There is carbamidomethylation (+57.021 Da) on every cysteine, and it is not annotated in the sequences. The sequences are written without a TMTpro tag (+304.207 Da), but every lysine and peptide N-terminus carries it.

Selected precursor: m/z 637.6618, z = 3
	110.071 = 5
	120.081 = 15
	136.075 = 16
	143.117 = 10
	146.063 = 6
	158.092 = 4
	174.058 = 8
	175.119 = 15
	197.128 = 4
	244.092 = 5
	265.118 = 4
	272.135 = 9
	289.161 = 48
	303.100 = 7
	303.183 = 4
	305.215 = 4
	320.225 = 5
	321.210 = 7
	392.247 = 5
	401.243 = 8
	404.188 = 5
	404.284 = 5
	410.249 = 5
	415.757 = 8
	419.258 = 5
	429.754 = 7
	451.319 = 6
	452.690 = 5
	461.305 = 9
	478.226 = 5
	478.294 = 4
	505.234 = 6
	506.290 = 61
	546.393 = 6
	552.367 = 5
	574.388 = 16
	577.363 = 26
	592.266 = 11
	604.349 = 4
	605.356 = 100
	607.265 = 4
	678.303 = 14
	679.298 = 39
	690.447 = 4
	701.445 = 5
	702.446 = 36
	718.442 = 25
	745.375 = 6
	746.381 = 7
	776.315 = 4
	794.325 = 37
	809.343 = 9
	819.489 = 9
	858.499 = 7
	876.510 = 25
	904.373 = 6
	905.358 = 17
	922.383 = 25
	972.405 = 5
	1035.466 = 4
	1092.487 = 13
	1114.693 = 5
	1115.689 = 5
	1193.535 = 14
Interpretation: SNVLTGLQDSSTDNR (confident)
Modifications: only the fixed ones; Formula: C71[13C]7H132N22[15N]2O31; Calculated monoisotopic mass: 1909.9666 Da; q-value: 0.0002; Species: Homo sapiens; Observed mass: 1909.964 Da; Residues the ladder does not order: none
Assignments:
* 158.092 = y1-NH3
* 175.119 = y1
* 244.092 = int(QD)
* 272.135 = y2-NH3
* 289.161 = y2
* 305.215 = cleaved tag
* 392.247 = b1
* 404.188 = y3
* 452.690 = y8-H2O(2+)
* 478.294 = a2
* 505.234 = y4
* 506.290 = b2
* 577.363 = a3
* 592.266 = y5
* 605.356 = b3
* 679.298 = y6
* 690.447 = a4
* 718.442 = b4
* 776.315 = y7-H2O
* 794.325 = y7
* 819.489 = b5
* 858.499 = b6-H2O
* 876.510 = b6
* 904.373 = y8-H2O
* 905.358 = y8-NH3
* 922.383 = y8
* 1035.466 = y9
* 1092.487 = y10
* 1193.535 = y11

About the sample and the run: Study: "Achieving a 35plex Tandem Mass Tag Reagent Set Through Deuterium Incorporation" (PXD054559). The analysed material came from Homo sapiens. The protein sample was treated with trypsin for digestion. The technique used to fragment the peptides was HCD.